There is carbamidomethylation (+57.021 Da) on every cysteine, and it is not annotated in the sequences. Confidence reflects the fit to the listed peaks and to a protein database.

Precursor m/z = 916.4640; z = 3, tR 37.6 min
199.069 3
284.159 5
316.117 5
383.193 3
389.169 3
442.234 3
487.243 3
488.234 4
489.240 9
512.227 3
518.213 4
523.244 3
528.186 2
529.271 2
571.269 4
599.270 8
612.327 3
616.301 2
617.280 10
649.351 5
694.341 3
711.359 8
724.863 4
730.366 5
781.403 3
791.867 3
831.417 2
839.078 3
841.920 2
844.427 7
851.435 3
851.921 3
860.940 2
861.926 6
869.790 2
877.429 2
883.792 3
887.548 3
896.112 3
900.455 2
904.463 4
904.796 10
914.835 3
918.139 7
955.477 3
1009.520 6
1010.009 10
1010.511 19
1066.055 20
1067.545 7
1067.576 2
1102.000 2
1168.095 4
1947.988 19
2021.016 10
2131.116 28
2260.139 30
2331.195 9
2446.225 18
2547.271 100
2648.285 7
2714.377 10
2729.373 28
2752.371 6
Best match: VTTN(deam)AEIAQVGTISANGDKEVGEMIAK - strong, 85%
Modified residues: deamidation on N4
Elemental formula: C115H195N31O44S
Calculated mass: 2746.3695 Da
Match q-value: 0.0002
Protein's organism: Caulobacter vibrioides
Observed mass: 2746.370 Da
Stretches of unproven order: V1-T2, A8-T12, S14-K27
Peak assignments: 724.863 = y14++, 781.403 = y15++, 1009.520 = y20++, 2131.116 = y21+, 1066.055 = y21++, 2260.139 = y22+, 2331.195 = y23+, 2446.225 = y24+, 2547.271 = y25+, 488.234 = b5+, 617.280 = b6+, 730.366 = b7+, 851.435 = y17-H2O++, 851.921 = y17-NH3++, 284.159 = b3-H2O+, 599.270 = b6-H2O+, 1010.511 = b10-H2O+, 1067.545 = b11-H2O+, 316.117 = int(N(deam)AE), 389.169 = int(TTN(deam)A), 442.234 = int(EIAQ)

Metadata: Sample: Caulobacter vibrioides NA1000. The sample: strain: NA1000; material: whole cells. Digestion: trypsin. The instrument used was timsTOF Pro.